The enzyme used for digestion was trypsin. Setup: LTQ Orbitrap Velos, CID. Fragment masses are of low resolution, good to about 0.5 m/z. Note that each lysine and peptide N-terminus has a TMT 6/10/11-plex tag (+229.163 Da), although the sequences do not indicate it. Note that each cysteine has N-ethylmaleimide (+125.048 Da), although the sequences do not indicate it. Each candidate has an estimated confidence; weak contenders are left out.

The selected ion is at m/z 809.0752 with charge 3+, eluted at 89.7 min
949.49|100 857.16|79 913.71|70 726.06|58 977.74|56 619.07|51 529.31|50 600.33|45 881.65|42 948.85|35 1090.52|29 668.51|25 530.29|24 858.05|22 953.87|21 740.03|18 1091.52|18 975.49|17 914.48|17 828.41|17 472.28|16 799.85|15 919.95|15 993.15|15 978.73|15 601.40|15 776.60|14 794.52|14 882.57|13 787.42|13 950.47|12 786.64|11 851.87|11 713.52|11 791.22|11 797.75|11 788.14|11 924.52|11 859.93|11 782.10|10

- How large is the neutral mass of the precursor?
  2424.204 Da; that is (m/z − 1.00728) times 3.

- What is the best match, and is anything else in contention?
  EHINLGCDVDFDIAGPSIR (99%)

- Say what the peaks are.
  y4 at 472.28, y5 at 529.31, y5 isotope at 530.29, y6 at 600.33, y6 isotope at 601.40, b8++ at 619.07, b9++ at 668.51, y7 at 713.52, b10++ at 726.06, b11++ at 799.85, y8 at 828.41, y15++ at 851.87, b12++ at 857.16, b13++ at 913.71, b14++ at 948.85, y9 at 975.49, b15++ at 977.74, y10 at 1090.52, y10 isotope at 1091.52

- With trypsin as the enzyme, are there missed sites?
  Count: 0.

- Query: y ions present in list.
  y4, y5, y6, y7, y8, y9, y10 and y15.

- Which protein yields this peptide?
  Non-selective voltage-gated ion channel VDAC1 (Vdac1, Q60932), residues 134 to 152.